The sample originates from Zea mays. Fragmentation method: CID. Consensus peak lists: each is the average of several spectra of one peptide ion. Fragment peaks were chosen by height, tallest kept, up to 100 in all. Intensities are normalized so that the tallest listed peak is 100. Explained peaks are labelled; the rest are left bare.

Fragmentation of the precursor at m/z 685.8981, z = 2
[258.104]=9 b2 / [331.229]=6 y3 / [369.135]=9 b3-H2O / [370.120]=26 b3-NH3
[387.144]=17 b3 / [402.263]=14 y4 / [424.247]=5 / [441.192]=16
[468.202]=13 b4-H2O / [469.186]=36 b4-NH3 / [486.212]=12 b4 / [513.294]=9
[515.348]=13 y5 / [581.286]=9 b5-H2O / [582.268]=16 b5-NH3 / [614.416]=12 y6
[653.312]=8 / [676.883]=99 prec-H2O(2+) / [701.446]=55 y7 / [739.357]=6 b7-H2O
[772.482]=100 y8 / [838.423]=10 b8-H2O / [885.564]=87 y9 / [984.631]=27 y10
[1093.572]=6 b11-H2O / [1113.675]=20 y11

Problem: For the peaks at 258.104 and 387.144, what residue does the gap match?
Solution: The gap is 129.040, which matches glutamate (E), residue mass 129.043.

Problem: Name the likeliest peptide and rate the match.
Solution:
- QEEVLASVLAALK | 99%

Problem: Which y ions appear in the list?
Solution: y3, y4, y5, y6, y7, y8, y9, y10 and y11.

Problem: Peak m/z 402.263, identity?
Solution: At m/z 402.263 the ion is y4, which denotes the last 4 residues (AALK), charge 1+.

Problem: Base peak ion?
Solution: The signal at m/z 772.482 is annotated y8: the last 8 residues (ASVLAALK), charge 1+.